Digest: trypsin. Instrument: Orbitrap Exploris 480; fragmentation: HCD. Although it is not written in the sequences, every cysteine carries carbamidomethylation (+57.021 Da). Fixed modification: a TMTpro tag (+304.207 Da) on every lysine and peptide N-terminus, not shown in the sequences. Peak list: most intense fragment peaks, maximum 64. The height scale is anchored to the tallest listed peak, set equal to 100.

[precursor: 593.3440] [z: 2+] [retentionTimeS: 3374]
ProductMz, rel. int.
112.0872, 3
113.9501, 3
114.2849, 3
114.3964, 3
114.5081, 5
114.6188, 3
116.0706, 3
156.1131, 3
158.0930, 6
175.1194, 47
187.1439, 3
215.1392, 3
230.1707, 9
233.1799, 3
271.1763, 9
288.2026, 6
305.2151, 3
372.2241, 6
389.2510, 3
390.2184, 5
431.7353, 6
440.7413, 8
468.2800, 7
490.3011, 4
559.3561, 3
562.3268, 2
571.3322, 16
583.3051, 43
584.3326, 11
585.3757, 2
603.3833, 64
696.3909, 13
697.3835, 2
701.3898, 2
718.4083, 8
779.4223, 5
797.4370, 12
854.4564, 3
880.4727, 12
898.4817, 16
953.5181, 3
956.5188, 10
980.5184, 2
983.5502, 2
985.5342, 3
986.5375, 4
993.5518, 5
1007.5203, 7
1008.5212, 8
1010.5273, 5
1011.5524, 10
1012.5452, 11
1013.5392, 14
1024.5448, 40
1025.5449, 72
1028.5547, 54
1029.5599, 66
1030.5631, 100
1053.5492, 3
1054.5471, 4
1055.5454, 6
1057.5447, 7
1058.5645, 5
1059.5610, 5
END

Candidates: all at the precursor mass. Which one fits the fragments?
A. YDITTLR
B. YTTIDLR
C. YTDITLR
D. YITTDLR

Best fit: A

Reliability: 99%
What each peak is:
112.0872: imm R-17
158.0930: y1-17
175.1194: y1
271.1763: y2-17
288.2026: y2
305.2151: whole tag
372.2241: y3-17
389.2510: y3
468.2800: b1
490.3011: y4
583.3051: b2
584.3326: p-18^2
585.3757: y5-18
603.3833: y5
696.3909: b3
697.3835: b3 isotope
701.3898: y6-17
718.4083: y6
779.4223: b4-18
797.4370: b4
880.4727: b5-18
898.4817: b5
993.5518: b6-18